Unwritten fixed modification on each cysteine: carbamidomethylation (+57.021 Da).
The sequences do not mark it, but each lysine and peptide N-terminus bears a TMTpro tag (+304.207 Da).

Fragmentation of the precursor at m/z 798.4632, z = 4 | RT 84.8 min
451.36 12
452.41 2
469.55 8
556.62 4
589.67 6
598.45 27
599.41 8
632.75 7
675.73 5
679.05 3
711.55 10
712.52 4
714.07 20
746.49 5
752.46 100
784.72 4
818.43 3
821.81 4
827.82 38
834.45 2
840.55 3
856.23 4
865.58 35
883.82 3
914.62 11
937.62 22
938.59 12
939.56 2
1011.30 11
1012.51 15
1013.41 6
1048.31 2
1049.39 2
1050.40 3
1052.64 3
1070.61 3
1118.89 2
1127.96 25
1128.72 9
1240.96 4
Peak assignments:
- y1, 451.36
- y1 13C, 452.41
- y5++, 469.55
- y2, 598.45
- y2 13C, 599.41
- y3, 711.55
- y3 13C, 712.52
- b12+++, 752.46
- b14+++, 827.82
- y4, 840.55
- b15+++, 865.58
- b8++, 883.82
- b16+++, 914.62
- y5, 937.62
- y5 13C, 938.59
- b10++, 1012.51
- y6, 1052.64
- b12++, 1127.96
- b14++, 1240.96
Match: KEGKPTIVEEDDPELFK (almost certain, 99%)
Modifications: only the fixed ones | Monoisotopic mass: 3189.8279 Da | Mass error: -1.3 ppm | Intensity explained: 77% | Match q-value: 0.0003 | Protein: DnaJ homolog subfamily C member 8 (DNAJC8, O75937) | Measured neutral mass: 3189.824 Da | Order taken from the database: K1-V8

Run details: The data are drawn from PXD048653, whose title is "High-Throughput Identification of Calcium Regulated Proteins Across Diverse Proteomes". This sample is of Homo sapiens origin. Recorded for this sample: strain: HEK293T; material: cell lysate, soluble fraction after heating; treatment: thermal gradient 42-62 °C (PISA); fraction: 3. Digestion enzyme: trypsin. MS/MS on Orbitrap Eclipse, fragmentation by CID. Fragment m/z values are accurate only to about 0.5.